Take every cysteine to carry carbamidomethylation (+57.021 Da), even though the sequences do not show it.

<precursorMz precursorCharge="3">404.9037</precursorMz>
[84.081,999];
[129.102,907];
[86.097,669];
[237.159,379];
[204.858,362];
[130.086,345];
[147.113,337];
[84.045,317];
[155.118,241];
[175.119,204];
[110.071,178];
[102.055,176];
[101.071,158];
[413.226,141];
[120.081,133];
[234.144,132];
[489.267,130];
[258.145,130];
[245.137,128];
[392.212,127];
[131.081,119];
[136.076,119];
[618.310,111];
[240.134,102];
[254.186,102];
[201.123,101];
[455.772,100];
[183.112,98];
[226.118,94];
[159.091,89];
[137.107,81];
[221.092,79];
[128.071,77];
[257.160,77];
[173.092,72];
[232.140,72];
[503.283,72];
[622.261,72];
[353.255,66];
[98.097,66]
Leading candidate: [Delta:H(2)C(2)]-VKVNKDDIQK
Reliability: 0.85
Modifications: an acetaldehyde adduct on the N-terminus
Calculated mass: 1211.6874 Da
Precursor error: +1.6 ppm
Explained intensity: 61%
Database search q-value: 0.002
From protein: Myosin-9 (Myh9, Q8VDD5)
Neutral mass: 1211.689 Da
Order taken from the database: V1-K2, N4-K5, I8-Q9
Marked peaks:
- Imm-Q-NH3, 84.045
- Imm-K-NH3, 84.081
- Imm-L/I, 86.097
- a1, 98.097
- Imm-Q, 101.071
- y1-H2O, 129.102
- y1-NH3, 130.086
- y1, 147.113
- b2-NH3, 237.159
- b2, 254.186
- y2-H2O, 257.160
- y2-NH3, 258.145
- b3, 353.255
- b7²⁺, 413.226
- y4, 503.283
- y5, 618.310

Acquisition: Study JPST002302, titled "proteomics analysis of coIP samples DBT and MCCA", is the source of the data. Sample organism: Mus musculus. Conditions of this sample: treatment: IgG control pull-down. Protein cleavage by trypsin. Note that the data were acquired on Q Exactive with HCD fragmentation.